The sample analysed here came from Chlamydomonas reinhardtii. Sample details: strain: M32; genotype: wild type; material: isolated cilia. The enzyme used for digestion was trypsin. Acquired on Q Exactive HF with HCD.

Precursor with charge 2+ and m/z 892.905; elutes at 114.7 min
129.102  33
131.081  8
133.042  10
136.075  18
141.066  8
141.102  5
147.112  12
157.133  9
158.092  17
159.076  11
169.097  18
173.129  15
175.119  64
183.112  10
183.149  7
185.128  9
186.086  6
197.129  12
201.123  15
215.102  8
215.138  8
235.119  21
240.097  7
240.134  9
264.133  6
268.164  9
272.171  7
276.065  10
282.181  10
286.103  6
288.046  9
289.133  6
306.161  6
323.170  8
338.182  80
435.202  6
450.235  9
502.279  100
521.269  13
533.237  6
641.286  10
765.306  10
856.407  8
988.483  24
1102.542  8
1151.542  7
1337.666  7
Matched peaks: 338.18 is y2 | 175.12 is y1 | 988.48 is y8 | 136.08 is imm. Y | 158.09 is y1-NH3 | 201.12 is b2 | 173.13 is a2 | 133.04 is imm. C(cam) | 183.11 is b2-H2O | 641.29 is y5 | 240.13 is b3-H2O | 1151.54 is y9 | 435.20 is y3-H2O
Plausible peptides: {"VTGTC(cam)DYPHISTDYR": "90%"}
PTMs: carbamidomethylation on C5
Molecular formula: C76H113N21O27S
Calculated mass: 1783.7835 Da
Intensity explained: 40%
Bond coverage: 6 of 14
Taxon: Chlamydomonas reinhardtii
Precursor neutral mass: 1783.795 Da
Cleavage: one end was not made by the enzyme
Residues whose order the peaks leave open: V1-T2, G3-D6, P8-I10, S11-D13